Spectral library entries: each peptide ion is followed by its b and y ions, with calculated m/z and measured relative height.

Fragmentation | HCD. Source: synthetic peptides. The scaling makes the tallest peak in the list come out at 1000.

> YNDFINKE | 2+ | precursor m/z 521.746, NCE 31
148.060;160 [y1],276.155;800 [y2],278.114;720 [b2],390.198;1000 [y3],393.140;880 [b3],503.282;640 [y4],650.351;440 [y5],765.378;640 [y6],879.421;600 [y7]

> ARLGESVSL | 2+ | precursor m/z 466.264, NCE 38
132.102;900 [y1],219.134;1000 [y2],228.146;110 [b2],307.666;20 [b6 2+],341.230;30 [b3],398.251;60 [b4],400.717;20 [b8 2+],527.294;390 [b5],614.326;800 [b6],713.394;180 [b7]
800.426;80 [b8]

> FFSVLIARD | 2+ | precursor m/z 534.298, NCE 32
295.144;170 [b2],361.183;100 [y3],382.176;70 [b3],474.267;190 [y4],587.351;360 [y5],686.420;160 [y6],773.452;1000 [y7],920.520;130 [y8]

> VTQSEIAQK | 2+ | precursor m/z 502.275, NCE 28
147.113;220 [y1],201.123;440 [b2],275.171;90 [y2],346.208;200 [y3],402.217;130 [y7 2+],452.740;260 [y8 2+],459.293;110 [y4],588.335;150 [y5],675.367;1000 [y6],803.426;900 [y7]
904.473;340 [y8]

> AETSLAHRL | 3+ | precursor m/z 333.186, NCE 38
132.102;20 [y1],201.087;70 [b2],213.135;170 [y3 2+],248.653;80 [y4 2+],288.203;200 [y2],425.262;390 [y3],496.299;1000 [y4],609.383;240 [y5],696.415;210 [y6]

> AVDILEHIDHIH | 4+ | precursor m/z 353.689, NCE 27
156.077;1000 [y1],171.113;170 [b2],203.614;10 [y3 2+],269.161;150 [y2],286.140;50 [b3],317.669;30 [y5 2+],338.510;20 [y8 3+],376.205;10 [y9 3+],386.198;660 [y6 2+],406.220;100 [y3]
450.720;260 [y7 2+],507.262;780 [y8 2+],521.247;180 [y4],563.804;110 [y9 2+],621.317;140 [y10 2+],634.331;210 [y5],771.390;140 [y6],900.432;50 [y7],1013.516;20 [y8]

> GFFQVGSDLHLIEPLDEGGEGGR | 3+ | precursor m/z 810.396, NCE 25
205.097;100 [b2],289.162;30 [y3],352.166;120 [b3],475.226;30 [y5],480.224;100 [b4],493.731;320 [y10 2+],532.247;100 [y6],558.252;20 [y11 2+],579.293;140 [b5],601.304;30 [b11 2+]
636.314;10 [b6],661.290;90 [y7],722.367;50 [b13 2+],739.865;80 [y14 2+],776.317;120 [y8],796.407;80 [y15 2+],853.921;40 [y16 2+],889.401;30 [y9],897.437;90 [y17 2+],925.948;1000 [y18 2+]
975.482;630 [y19 2+],986.454;370 [y10],1039.511;180 [y20 2+],1088.516;20 [b10],1113.045;150 [y21 2+],1115.496;210 [y11],1201.600;20 [b11],1228.580;150 [y12],1314.684;30 [b12],1341.664;70 [y13]
1443.727;90 [b13]

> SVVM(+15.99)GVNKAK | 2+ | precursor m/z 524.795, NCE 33
147.113;460 [y1],187.108;1000 [b2],218.150;150 [y2],286.176;360 [b3],346.245;80 [y3],382.210;220 [y7 2+],431.744;870 [y8 2+],433.212;80 [b4],460.288;150 [y4],481.279;100 [y9 2+]
559.356;50 [y5],616.378;960 [y6],763.413;680 [y7],862.482;650 [y8],902.476;90 [b9]

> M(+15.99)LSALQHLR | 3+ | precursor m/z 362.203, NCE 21
175.119;110 [y1],213.135;110 [y3 2+],261.127;90 [b2],277.164;100 [y4 2+],288.203;160 [y2],333.706;320 [y5 2+],348.159;20 [b3],369.224;160 [y6 2+],399.202;20 [b7 2+],412.741;1000 [y7 2+]
419.196;30 [b4],425.262;390 [y3],469.283;240 [y8 2+],532.280;20 [b5],553.320;210 [y4],666.405;110 [y5],737.442;30 [y6],824.474;10 [y7]

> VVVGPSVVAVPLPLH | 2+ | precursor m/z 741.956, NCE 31
156.077;270 [y1],199.144;600 [b2],269.161;20 [y2],298.213;80 [b3],355.234;110 [b4],366.214;740 [y3],479.298;40 [y4],539.319;90 [b6],564.842;130 [y11 2+],576.350;1000 [y5]
593.353;60 [y12 2+],638.387;50 [b7],642.887;40 [y13 2+],675.419;220 [y6],692.422;30 [y14 2+],737.456;20 [b8],746.456;300 [y7],808.493;50 [b9],845.524;380 [y8],907.561;20 [b10]
944.593;70 [y9],1031.625;60 [y10],1128.678;160 [y11],1185.699;210 [y12],1284.767;100 [y13]